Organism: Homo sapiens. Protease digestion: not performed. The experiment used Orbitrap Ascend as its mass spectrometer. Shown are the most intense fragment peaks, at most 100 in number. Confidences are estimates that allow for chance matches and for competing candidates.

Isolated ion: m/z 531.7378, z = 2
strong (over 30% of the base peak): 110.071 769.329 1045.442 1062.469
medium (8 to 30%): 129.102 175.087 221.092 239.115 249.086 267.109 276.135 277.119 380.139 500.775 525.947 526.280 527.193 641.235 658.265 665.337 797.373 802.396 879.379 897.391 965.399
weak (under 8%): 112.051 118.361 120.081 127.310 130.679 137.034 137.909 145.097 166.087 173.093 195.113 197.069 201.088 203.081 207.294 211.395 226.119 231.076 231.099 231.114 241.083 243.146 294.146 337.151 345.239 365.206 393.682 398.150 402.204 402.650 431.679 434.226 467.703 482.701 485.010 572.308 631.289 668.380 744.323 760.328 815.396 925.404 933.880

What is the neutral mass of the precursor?
1061.461 Da, the result of (m/z minus 1.00728) times 2.

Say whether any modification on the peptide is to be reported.
No, none.

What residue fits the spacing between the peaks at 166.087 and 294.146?
Taking the difference yields 128.059, in agreement with glutamine (Q), residue mass 128.059.

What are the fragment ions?
110.071 is immonium H, 120.081 is immonium F, 166.087 is y1+, 239.115 is a2+, 267.109 is b2+, 276.135 is y2-H2O+, 277.119 is y2-NH3+, 294.146 is y2+, 380.139 is b3-H2O+, 398.150 is b3+, 527.193 is b4+, 641.235 is b5+, 769.329 is b6+, 879.379 is b7-H2O+, 897.391 is b7+, 925.404 is y7+, 1062.469 is prec+

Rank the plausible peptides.
HEMENKQF
Certainty: 99%

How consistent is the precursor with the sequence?
We calculate m/z 531.7373, so the error is +1.0 ppm.

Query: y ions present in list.
y1, y2 and y7.

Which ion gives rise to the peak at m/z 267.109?
The ion observed at m/z 267.109 is b2+. It represents the first 2 residues (HE), charge 1+.